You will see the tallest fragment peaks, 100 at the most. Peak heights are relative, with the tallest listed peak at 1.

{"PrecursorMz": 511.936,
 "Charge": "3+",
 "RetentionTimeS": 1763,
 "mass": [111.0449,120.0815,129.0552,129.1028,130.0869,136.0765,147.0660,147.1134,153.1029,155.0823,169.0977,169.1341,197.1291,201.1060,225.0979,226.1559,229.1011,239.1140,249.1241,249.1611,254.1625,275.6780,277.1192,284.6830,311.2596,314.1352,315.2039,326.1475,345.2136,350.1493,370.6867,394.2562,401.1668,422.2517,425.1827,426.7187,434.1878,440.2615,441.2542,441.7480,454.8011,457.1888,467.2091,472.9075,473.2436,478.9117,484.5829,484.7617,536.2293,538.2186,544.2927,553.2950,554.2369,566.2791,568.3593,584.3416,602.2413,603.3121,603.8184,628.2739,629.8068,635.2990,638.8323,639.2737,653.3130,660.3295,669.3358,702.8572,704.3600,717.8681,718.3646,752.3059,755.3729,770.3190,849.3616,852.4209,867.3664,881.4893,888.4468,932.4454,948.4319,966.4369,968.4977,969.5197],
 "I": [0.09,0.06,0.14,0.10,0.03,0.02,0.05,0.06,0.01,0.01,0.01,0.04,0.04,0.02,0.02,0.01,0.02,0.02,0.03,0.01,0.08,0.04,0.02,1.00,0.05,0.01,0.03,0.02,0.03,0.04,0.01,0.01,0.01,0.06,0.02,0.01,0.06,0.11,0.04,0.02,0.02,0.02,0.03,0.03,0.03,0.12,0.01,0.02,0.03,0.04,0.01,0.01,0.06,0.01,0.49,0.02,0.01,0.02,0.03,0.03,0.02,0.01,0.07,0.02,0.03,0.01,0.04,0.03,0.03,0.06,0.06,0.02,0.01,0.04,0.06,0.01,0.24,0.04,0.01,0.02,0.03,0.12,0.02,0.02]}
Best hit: VPMTHSPTDPRPAK, probability 0.99
Modifications: none
Molecular formula: C66H108N20O20S
Calculated monoisotopic mass: 1532.7769 Da
Protein: Myosin light chain kinase 2, skeletal/cardiac muscle (MYLK2, Q9H1R3)
Protein's organism: Homo sapiens
Stretches of unproven order: P7-D9, P10-R11, P12-A13
Explained peaks:
- 129.1028: y1-H2O
- 130.0869: y1-NH3
- 147.1134: y1
- 169.0977: int. PA
- 169.1341: a2
- 197.1291: b2
- 201.1060: int. PM-CO
- 225.0979: int. HS
- 229.1011: int. PM
- 239.1140: int. TH
- 254.1625: int. PR
- 284.6830: y5(2+)
- 314.1352: int. PTD
- 315.2039: y3
- 326.1475: int. THS
- 401.1668: int. SPTD
- 422.2517: int. PRPA
- 441.2542: y8(2+)
- 457.1888: int. MTHS
- 467.2091: int. PMTH
- 478.9117: y13(3+)
- 484.7617: y9(2+)
- 544.2927: y10-H2O(2+)
- 553.2950: y10(2+)
- 566.2791: b5
- 568.3593: y5
- 603.8184: y11(2+)
- 635.2990: b6-H2O
- 653.3130: b6
- 660.3295: y12-H2O(2+)
- 669.3358: y12(2+)
- 717.8681: y13(2+)
- 718.3646: y13(2+) M+1
- 881.4893: y8
- 948.4319: b9-H2O
- 966.4369: b9

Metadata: Material from Homo sapiens was analysed. Frag. method: HCD.